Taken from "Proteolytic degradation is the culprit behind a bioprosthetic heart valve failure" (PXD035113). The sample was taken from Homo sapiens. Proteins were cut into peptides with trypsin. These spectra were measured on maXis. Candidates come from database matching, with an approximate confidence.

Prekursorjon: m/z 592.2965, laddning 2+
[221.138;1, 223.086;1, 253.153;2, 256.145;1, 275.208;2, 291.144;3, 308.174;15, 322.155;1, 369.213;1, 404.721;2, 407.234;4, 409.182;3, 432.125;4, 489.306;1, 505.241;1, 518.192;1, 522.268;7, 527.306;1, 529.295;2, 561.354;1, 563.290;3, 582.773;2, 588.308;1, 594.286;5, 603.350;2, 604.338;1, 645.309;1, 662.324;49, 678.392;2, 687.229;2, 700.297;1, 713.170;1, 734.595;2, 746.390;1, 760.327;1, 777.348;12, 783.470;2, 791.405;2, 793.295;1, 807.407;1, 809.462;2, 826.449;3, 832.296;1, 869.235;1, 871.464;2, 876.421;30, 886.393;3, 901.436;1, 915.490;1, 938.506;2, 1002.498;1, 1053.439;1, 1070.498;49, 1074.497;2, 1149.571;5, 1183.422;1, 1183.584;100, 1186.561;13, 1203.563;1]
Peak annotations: 662.324 [y5], 777.348 [y6], 876.421 [y7], 1070.498 [y8], 308.174 [b2], 407.234 [b3], 522.268 [b4], 505.241 [b8++], 645.309 [y5-NH3], 760.327 [y6-NH3], 1183.584 [precursor], 409.182 [int. H[Carbamidomethyl]VD]
Peptide: LH[Carbamidomethyl]VDPENFR [fairly confident, 85%]
Modified residues: carbamidomethylation on H2 | Chemical formula: C52H78N16O16 | Share of listed intensity explained: 74% | Cleavages seen: 5 of 8 | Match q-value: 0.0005 | Measured neutral mass: 1182.578 Da | Order not fixed by the main ion series: P5-F8